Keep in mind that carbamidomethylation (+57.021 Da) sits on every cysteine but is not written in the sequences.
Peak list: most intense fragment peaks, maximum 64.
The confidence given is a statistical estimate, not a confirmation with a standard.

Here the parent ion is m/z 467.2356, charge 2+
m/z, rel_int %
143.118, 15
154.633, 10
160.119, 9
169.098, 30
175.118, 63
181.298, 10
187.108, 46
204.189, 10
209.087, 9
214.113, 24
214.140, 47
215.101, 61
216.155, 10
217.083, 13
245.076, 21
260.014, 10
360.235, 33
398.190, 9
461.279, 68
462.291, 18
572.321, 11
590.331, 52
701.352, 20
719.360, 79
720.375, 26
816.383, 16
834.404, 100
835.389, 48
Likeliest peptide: VDEETGKR [secure]
Monoisotopic mass: 932.4563 Da
Explained intensity: 67%
Bonds covered: 6 of 7
Protein: Large ribosomal subunit protein uL24 (rplX, P9WHB7)
Location: 87-94
Species: Mycobacterium tuberculosis
Observed mass: 932.457 Da
Stretches of unproven order: G6-K7
Fragment matches: y1 at 175.118, a2 at 187.108, b2 at 215.101, int DE-CO at 217.083, int DE at 245.076, y3 at 360.235, y4 at 461.279, y5-H2O at 572.321, y5 at 590.331, y6-H2O at 701.352, y6 at 719.360, y7-H2O at 816.383, y7 at 834.404

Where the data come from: Sampled organism(s): Mycobacterium tuberculosis. Experimental condition: material: cells; medium: Middlebrook 7H9 with OADC; extract: whole-cell lysate, in-gel trypsin digest. The protein sample was treated with trypsin for digestion. Analysis was carried out on Q Exactive.